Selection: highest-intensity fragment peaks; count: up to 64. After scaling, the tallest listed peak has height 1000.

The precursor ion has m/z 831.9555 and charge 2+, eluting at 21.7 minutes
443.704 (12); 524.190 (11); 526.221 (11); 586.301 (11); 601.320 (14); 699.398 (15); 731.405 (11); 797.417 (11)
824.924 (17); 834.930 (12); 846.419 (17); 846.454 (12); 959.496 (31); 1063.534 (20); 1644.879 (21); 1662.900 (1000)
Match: KGIYELLDINDTLR (0.60)
Explained peaks:
601.320 → y10++
731.405 → y6+
846.419 → y7+
1662.900 → prec+

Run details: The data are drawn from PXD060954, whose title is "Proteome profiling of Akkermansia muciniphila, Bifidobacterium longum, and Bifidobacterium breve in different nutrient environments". This sample is of Akkermansia muciniphila ATCC BAA-835 origin. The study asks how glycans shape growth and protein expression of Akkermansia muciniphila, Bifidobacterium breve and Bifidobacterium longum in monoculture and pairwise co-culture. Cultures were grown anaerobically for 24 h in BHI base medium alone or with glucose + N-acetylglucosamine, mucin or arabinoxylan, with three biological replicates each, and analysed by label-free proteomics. The sample was digested using trypsin. The experiment used timsTOF Pro as its mass spectrometer.